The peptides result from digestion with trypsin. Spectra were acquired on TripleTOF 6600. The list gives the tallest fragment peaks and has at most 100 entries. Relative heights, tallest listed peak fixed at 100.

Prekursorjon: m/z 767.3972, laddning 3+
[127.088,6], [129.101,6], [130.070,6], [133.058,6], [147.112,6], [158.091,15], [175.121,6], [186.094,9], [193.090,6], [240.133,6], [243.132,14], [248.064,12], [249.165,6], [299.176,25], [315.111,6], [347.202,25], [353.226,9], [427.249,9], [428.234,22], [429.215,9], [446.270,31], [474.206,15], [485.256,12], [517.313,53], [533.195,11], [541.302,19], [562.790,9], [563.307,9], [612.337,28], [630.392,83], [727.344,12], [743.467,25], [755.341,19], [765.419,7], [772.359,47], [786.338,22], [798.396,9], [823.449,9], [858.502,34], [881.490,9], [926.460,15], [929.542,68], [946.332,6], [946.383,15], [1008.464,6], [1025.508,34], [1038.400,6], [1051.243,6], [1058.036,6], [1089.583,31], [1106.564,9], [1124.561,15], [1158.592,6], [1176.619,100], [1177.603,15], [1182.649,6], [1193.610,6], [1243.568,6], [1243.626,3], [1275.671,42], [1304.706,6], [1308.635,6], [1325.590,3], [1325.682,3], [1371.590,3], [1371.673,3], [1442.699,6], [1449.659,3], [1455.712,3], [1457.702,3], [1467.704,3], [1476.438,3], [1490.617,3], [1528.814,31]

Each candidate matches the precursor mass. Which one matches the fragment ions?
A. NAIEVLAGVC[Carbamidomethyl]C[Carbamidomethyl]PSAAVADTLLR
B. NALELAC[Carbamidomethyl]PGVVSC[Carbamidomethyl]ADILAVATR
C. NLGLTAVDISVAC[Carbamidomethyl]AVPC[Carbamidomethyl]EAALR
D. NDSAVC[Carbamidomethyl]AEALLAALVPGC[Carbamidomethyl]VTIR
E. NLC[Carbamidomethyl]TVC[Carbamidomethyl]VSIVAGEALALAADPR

Choice B (NALELAC[Carbamidomethyl]PGVVSC[Carbamidomethyl]ADILAVATR).

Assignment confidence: 99%
Annotated peaks: 158.091 a2 | 175.121 y1 | 243.132 int LE | 299.176 b3 | 315.111 int C[Carbamidomethyl]PG | 347.202 y3 | 446.270 y4 | 517.313 y5 | 541.302 b5 | 612.337 b6 | 630.392 y6 | 743.467 y7 | 755.341 b7-NH3 | 772.359 b7 | 858.502 y8 | 929.542 y9 | 1008.464 b10-NH3 | 1025.508 b10 | 1058.036 y20++ | 1089.583 y10 | 1106.564 b11-H2O | 1124.561 b11 | 1158.592 y11-H2O | 1176.619 y11 | 1193.610 b12-H2O | 1275.671 y12 | 1442.699 b14 | 1528.814 y15